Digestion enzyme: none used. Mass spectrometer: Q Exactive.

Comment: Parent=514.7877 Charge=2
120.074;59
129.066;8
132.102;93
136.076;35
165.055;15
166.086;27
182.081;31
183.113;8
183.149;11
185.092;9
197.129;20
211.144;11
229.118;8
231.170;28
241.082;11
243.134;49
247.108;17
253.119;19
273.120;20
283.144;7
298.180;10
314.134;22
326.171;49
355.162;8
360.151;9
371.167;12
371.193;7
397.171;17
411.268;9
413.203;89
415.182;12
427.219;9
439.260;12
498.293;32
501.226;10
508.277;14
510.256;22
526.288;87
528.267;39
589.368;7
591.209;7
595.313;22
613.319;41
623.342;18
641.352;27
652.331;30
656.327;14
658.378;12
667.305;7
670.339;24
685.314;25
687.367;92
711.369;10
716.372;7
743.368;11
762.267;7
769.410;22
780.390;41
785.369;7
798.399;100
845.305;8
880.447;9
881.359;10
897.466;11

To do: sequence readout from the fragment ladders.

The 2+ precursor ion, m/z 514.7877, has neutral mass 1027.561 Da.

b ions read from the N-terminal end; the starting point is a proton (1.007):
b2 185.092: +184.085 = a gap (could be P + S, in either order)
b4 413.203: +228.111 = a gap (could be D + L/I, or E + V, or M + P, in either order)
b5 526.288: +113.085 = L/I
b6 613.319: +87.031 = S
b7 670.339: +57.020 = G
b8 798.399: +128.060 = Q
b9 897.466: +99.067 = V
Last b ion to MH+ minus water: 113.09 = L/I

Together the steps give [gap 184.085][gap 228.111]LSGQVL, with each open stretch written as its mass. L = Leu or Ile.

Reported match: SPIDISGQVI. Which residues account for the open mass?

SP weighs 184.085, for the gap of 184.085.
ID weighs 228.111, for the gap of 228.111.
The peptide's calculated mass is 1027.555 Da.

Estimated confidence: 99%
Peaks accounted for: 798.399 is b8, 132.102 is y1, 413.203 is b4, 526.288 is b5, 326.171 is internal-PID, 780.390 is b8-H2O, 613.319 is b6, 498.293 is a5, 652.331 is b7-H2O, 231.170 is y2, 670.339 is b7, 595.313 is b6-H2O, 273.120 is internal-SGQ, 508.277 is b5-H2O, 897.466 is b9, 880.447 is b9-NH3, 185.092 is b2